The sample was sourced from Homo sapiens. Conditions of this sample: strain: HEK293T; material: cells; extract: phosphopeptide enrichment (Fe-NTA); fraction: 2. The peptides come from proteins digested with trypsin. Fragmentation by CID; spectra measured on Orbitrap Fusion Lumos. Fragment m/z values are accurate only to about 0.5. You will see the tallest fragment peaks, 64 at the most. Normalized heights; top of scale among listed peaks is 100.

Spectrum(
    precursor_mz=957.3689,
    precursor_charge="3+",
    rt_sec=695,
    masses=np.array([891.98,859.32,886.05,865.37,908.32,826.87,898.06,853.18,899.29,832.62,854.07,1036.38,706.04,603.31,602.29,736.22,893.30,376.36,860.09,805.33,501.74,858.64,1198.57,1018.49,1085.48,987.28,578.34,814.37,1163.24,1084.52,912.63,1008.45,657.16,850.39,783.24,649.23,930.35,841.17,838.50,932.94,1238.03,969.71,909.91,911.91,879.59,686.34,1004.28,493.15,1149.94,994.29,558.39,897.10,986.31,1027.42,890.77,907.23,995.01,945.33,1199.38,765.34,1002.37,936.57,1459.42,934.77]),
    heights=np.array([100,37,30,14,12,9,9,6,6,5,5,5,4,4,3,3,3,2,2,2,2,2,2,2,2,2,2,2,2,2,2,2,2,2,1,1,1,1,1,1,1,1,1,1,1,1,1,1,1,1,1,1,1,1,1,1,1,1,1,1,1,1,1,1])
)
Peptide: [TMT6plex]-QRGS[Phospho]ET[Phospho]DT[Phospho]DS[Phospho]EIHESASDK[TMT6plex] (probable)
Modifications: a TMT 6/10/11-plex tag on the N-terminus, phosphorylation on S4, phosphorylation on T6, phosphorylation on T8, phosphorylation on S10 and a TMT 6/10/11-plex tag on K19
Elemental formula: C97[13C]8H174N28[15N]2O55P4
Theoretical neutral mass: 2869.0900 Da
Precursor mass error: -1.8 ppm
Backbone bonds with an ion: 4 of 18
Protein match: Protein PRRC2C (PRRC2C, Q9Y520)
Taxon: Homo sapiens
Order taken from the database: Q1-I12, S15-D18
Marked peaks: {"376.36": "y1+", "501.74": "y7++", "736.22": "y5+", "865.37": "y6+", "886.05": "b12-H3PO4++"}